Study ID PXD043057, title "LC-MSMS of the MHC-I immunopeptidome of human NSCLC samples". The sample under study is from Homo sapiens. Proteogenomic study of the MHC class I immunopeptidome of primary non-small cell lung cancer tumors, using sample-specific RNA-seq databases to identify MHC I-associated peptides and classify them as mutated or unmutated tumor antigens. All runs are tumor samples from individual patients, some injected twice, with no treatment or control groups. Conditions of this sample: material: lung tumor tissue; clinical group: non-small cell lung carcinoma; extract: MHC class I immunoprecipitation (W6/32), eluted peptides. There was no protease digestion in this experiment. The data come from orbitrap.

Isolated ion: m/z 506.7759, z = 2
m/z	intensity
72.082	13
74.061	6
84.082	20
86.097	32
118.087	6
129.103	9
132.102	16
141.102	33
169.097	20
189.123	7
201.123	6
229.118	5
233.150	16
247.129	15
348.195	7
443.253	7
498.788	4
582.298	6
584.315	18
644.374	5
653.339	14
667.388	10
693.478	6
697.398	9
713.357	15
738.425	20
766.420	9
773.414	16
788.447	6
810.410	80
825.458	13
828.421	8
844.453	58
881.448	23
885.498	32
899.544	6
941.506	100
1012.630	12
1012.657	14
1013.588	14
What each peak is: Imm-L/I = 86.097 | y1 = 132.102 | a2 = 141.102 | b2 = 169.097 | y2-H2O = 229.118 | y2 = 247.129 | internal PAERQ = 582.298 | y5 = 644.374 | b6 = 653.339 | a7 = 738.425 | b7 = 766.420 | y6 = 773.414 | y7 = 844.453 | b8 = 881.448 | y8 = 941.506
Top candidate: APAERQIDL
Confidence: secure, 99%
Elemental formula: C43H73N13O15
Calculated mass: 1011.5349 Da
Intensity explained: 52%
Cleavages seen: 7 of 8
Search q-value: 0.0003
Protein match: Sister chromatid cohesion protein PDS5 homolog A (PDS5A, Q29RF7)
Location: 1327-1335
Precursor neutral mass: 1011.537 Da
Residues whose order the peaks leave open: R5-Q6